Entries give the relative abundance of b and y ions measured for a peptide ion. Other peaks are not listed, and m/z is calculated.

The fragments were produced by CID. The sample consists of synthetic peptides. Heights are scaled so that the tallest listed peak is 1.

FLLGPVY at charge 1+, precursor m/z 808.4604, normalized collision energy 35
[281.150] 0.010 "y2",
[374.244] 0.020 "b3",
[378.202] 0.380 "y3",
[431.265] 0.030 "b4",
[435.224] 0.460 "y4",
[528.318] 0.040 "b5",
[548.308] 0.720 "y5",
[627.386] 1.000 "b6",
[661.392] 0.030 "y6"

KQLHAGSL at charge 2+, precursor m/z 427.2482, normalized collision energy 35
[132.102] 0.053 "y1",
[219.134] 0.211 "y2",
[254.156] 0.026 "b4++",
[257.161] 0.053 "b2",
[276.155] 0.132 "y3",
[289.674] 0.053 "b5++",
[318.185] 0.105 "b6++",
[347.193] 0.211 "y4",
[361.701] 1.000 "b7++",
[363.201] 0.053 "y7++",
[370.245] 0.500 "b3",
[484.251] 0.447 "y5",
[507.304] 0.631 "b4",
[578.341] 0.342 "b5",
[597.336] 0.342 "y6",
[635.362] 0.158 "b6",
[722.394] 0.105 "b7",
[725.394] 0.500 "y7"

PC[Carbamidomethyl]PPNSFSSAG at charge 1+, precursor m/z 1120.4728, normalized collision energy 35
[766.337] 0.020 "y8",
[800.340] 0.020 "b7",
[863.389] 1.000 "y9",
[887.372] 0.010 "b8",
[974.404] 0.010 "b9",
[1023.420] 0.010 "y10",
[1045.441] 0.070 "b10"

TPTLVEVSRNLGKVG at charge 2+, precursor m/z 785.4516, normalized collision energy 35
[300.155] 0.050 "b3",
[303.203] 0.020 "y3",
[360.224] 0.040 "y4",
[413.239] 0.060 "b4",
[473.308] 0.010 "y5",
[492.280] 0.010 "b9++",
[512.308] 0.070 "b5",
[549.301] 0.060 "b10++",
[579.336] 0.020 "y11++",
[587.351] 0.020 "y6",
[605.843] 0.040 "b11++",
[634.354] 0.050 "b12++",
[635.878] 0.040 "y12++",
[641.350] 0.070 "b6",
[686.401] 0.110 "y13++",
[698.401] 0.330 "b13++",
[734.928] 0.070 "y14++",
[740.419] 0.080 "b7",
[743.452] 0.180 "y7",
[747.936] 1.000 "b14++",
[827.451] 0.140 "b8",
[830.484] 0.130 "y8",
[929.553] 0.110 "y9",
[983.552] 0.170 "b9",
[1058.595] 0.210 "y10",
[1097.595] 0.070 "b10",
[1157.664] 0.100 "y11",
[1210.679] 0.210 "b11",
[1267.700] 0.200 "b12",
[1270.748] 0.020 "y12",
[1371.795] 0.020 "y13"

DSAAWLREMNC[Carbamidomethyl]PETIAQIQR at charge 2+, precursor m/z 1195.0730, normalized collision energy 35
[615.357] 0.040 "y5",
[728.441] 0.020 "y6",
[800.405] 0.020 "b7",
[829.489] 0.100 "y7",
[929.448] 0.050 "b8",
[1023.006] 0.030 "y16++",
[1043.988] 0.010 "b18++",
[1055.584] 0.120 "y9",
[1058.525] 0.030 "y17++",
[1060.488] 0.030 "b9",
[1094.043] 0.040 "y18++",
[1137.560] 1.000 "y19++",
[1174.531] 0.050 "b10",
[1215.615] 0.050 "y10",
[1329.658] 0.050 "y11",
[1334.562] 0.050 "b11",
[1460.698] 0.080 "y12",
[1560.657] 0.070 "b13",
[1589.741] 0.070 "y13",
[1661.705] 0.010 "b14",
[1774.789] 0.020 "b15",
[1845.826] 0.020 "b16",
[1973.884] 0.020 "b17"

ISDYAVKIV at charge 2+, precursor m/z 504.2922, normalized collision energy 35
[201.123] 0.250 "b2",
[231.170] 0.340 "y2",
[316.150] 0.180 "b3",
[359.265] 0.710 "y3",
[389.211] 0.060 "b7++",
[404.234] 0.020 "y7++",
[445.753] 0.550 "b8++",
[447.750] 0.020 "y8++",
[458.334] 0.410 "y4",
[479.214] 0.170 "b4",
[529.371] 0.500 "y5",
[550.251] 0.240 "b5",
[649.319] 0.760 "b6",
[692.434] 0.290 "y6",
[777.414] 0.660 "b7",
[807.461] 0.770 "y7",
[890.498] 1.000 "b8",
[894.493] 0.300 "y8"

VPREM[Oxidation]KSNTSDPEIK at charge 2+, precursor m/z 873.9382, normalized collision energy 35
[260.197] 0.062 "y2",
[486.292] 0.892 "y4",
[631.296] 0.031 "b11++",
[688.351] 0.031 "y6",
[744.343] 0.231 "b13++",
[757.403] 0.031 "b6",
[775.878] 0.015 "y13++",
[789.399] 0.015 "y7",
[800.885] 0.292 "b14++",
[844.435] 0.046 "b7",
[903.442] 0.015 "y8",
[958.477] 0.015 "b8",
[990.474] 0.031 "y9",
[1146.557] 0.015 "b10",
[1261.584] 1.000 "b11",
[1487.679] 0.031 "b13"

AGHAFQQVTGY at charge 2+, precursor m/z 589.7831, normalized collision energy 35
[182.081] 0.100 "y1",
[239.103] 0.200 "y2",
[266.125] 0.020 "b3",
[337.162] 0.030 "b4",
[340.150] 0.370 "y3",
[370.677] 0.020 "b7++",
[420.212] 0.090 "b8++",
[439.219] 0.120 "y4",
[470.735] 0.490 "b9++",
[484.230] 0.090 "b5",
[499.246] 0.340 "b10++",
[525.754] 0.030 "y9++",
[554.265] 0.030 "y10++",
[567.277] 0.250 "y5",
[612.289] 0.170 "b6",
[695.336] 0.060 "y6",
[740.347] 0.230 "b7",
[839.416] 1.000 "b8",
[842.404] 0.040 "y7",
[913.441] 0.010 "y8",
[940.464] 0.400 "b9",
[997.485] 0.090 "b10"

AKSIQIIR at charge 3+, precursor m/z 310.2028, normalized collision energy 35
[144.089] 0.010 "b3++",
[175.119] 0.110 "y1",
[200.139] 0.040 "b2",
[201.147] 0.120 "y3++",
[264.661] 0.630 "b5++",
[265.176] 0.240 "y4++",
[287.171] 0.030 "b3",
[288.203] 0.370 "y2",
[321.203] 0.090 "b6++",
[321.719] 0.040 "y5++",
[365.235] 0.050 "y6++",
[377.745] 0.020 "b7++",
[400.255] 0.100 "b4",
[401.287] 1.000 "y3",
[429.282] 0.100 "y7++",
[528.314] 0.170 "b5",
[529.346] 0.070 "y4"

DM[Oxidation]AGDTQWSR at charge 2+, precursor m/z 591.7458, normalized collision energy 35
[175.119] 0.030 "y1",
[262.151] 0.230 "y2",
[263.070] 0.370 "b2",
[334.107] 0.210 "b3",
[391.128] 0.070 "b4",
[448.230] 0.310 "y3",
[460.715] 0.040 "y8++",
[506.155] 0.210 "b5",
[534.232] 0.070 "y9++",
[576.289] 0.170 "y4",
[607.203] 0.060 "b6",
[677.337] 0.320 "y5",
[735.261] 0.140 "b7",
[792.363] 0.230 "y6",
[849.385] 0.620 "y7",
[920.422] 1.000 "y8",
[921.341] 0.440 "b8",
[1008.373] 0.050 "b9"

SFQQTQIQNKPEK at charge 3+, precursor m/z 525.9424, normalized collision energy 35
[235.108] 0.080 "b2",
[363.166] 0.010 "b3",
[428.748] 0.010 "y7++",
[491.225] 0.020 "b4",
[492.777] 0.020 "y8++",
[543.301] 0.080 "y9++",
[607.330] 0.120 "y10++",
[671.360] 1.000 "y11++",
[744.894] 0.020 "y12++"

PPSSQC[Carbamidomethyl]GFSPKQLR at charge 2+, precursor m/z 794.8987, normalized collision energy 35
[282.145] 0.040 "b3",
[288.203] 0.040 "y2",
[369.177] 0.050 "b4",
[416.262] 0.070 "y3",
[438.259] 0.010 "y7++",
[466.769] 0.010 "y8++",
[497.235] 0.070 "b5",
[544.357] 0.030 "y4",
[546.785] 0.040 "y9++",
[610.814] 0.030 "y10++",
[641.409] 0.450 "y5",
[651.301] 0.040 "b12++",
[654.330] 0.090 "y11++",
[657.266] 0.060 "b6",
[697.846] 0.280 "y12++",
[707.843] 0.020 "b13++",
[714.288] 0.030 "b7",
[728.441] 0.440 "y6",
[746.372] 1.000 "y13++",
[861.356] 0.080 "b8",
[875.510] 0.110 "y7",
[932.531] 0.400 "y8",
[948.388] 0.120 "b9",
[1092.562] 0.370 "y9",
[1173.536] 0.070 "b11",
[1220.620] 0.100 "y10",
[1301.594] 0.030 "b12",
[1307.652] 0.120 "y11",
[1394.685] 0.130 "y12",
[1414.678] 0.090 "b13",
[1491.737] 0.060 "y13"

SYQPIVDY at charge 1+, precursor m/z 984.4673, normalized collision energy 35
[379.161] 0.040 "b3",
[396.177] 0.030 "y3",
[476.214] 0.010 "b4",
[589.298] 0.180 "b5",
[606.313] 1.000 "y5",
[688.366] 0.650 "b6",
[734.372] 0.150 "y6",
[803.393] 0.260 "b7"